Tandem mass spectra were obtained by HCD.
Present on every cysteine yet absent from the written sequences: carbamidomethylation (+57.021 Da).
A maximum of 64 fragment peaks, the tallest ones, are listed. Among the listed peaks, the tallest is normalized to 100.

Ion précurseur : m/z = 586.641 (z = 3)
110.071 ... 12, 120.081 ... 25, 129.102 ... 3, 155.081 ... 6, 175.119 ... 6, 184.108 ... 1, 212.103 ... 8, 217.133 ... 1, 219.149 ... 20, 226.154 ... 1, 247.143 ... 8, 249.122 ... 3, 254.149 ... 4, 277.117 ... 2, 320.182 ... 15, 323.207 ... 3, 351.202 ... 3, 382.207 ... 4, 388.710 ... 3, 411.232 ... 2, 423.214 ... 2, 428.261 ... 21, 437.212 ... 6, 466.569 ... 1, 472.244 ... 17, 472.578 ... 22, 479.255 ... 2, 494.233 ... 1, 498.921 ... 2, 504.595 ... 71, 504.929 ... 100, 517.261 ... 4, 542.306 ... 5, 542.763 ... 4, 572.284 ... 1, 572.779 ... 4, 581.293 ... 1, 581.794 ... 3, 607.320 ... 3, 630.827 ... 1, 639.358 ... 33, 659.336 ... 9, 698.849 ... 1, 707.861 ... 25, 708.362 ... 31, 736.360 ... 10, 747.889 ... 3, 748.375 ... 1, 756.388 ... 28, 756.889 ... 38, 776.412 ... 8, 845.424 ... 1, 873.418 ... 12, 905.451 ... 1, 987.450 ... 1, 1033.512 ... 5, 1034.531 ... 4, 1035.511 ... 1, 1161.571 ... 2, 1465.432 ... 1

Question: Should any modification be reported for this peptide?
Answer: No, nothing to report.

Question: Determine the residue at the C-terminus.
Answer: R, that is, arginine.

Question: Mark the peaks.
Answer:
175.119 → y1
428.261 → y4
542.306 → y5
639.358 → y6
320.182 → y6(2+)
776.412 → y7
388.710 → y7(2+)
905.451 → y8
1033.512 → y10
517.261 → y10(2+)
1161.571 → y11
581.293 → y11(2+)
630.827 → y12(2+)
659.336 → y13(2+)
707.861 → y14(2+)
472.244 → y14(3+)
756.388 → y15(2+)
504.595 → y15(3+)
247.143 → b2
411.232 → y4-NH3
572.284 → y11-H2O(2+)
572.779 → y11-NH3(2+)
698.849 → y14-H2O(2+)
708.362 → b7-NH3
219.149 → a2
155.081 → int PG
184.108 → int PN-CO
212.103 → int PN
254.149 → int PGV
351.202 → int PPGV
382.207 → int PGVQ
110.071 → immonium H
120.081 → immonium F
472.578 → y14(3+) M+1
504.929 → y15(3+) M+1
756.889 → y15(2+) M+1

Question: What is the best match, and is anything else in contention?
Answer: VFPPGVQGAEHPNPGVR [near certain, 99%]